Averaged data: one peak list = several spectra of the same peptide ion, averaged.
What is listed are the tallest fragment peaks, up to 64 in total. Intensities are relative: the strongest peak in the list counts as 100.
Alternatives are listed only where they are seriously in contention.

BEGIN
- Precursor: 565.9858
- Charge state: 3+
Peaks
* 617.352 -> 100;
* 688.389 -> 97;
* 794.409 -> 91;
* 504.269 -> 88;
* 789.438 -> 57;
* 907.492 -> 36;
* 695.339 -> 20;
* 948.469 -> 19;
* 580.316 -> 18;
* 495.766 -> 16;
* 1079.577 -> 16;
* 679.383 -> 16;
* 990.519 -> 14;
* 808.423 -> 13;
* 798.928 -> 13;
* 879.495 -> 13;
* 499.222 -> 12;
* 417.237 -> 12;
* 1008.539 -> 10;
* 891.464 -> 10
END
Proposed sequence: VPVHFVDITALSELR
Estimated confidence: 0.99
Mods: none
Molecular formula: C78H126N20O22
Calculated monoisotopic mass: 1694.9356 Da
Matched intensity: 94%
Backbone bonds with an ion: 9 of 14
Identified fragments:
m/z 417.237: y3
m/z 504.269: y4
m/z 617.352: y5
m/z 688.389: y6
m/z 789.438: y7
m/z 798.928: y14++
m/z 580.316: b5
m/z 679.383: b6
m/z 794.409: b7
m/z 907.492: b8
m/z 1008.539: b9
m/z 1079.577: b10
m/z 990.519: b9-H2O
m/z 495.766: b9-H2O++
m/z 879.495: a8
m/z 499.222: HFVD internal
m/z 695.339: PVHFVD internal

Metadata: The sample comes from Zea mays. Peptides were fragmented with CID.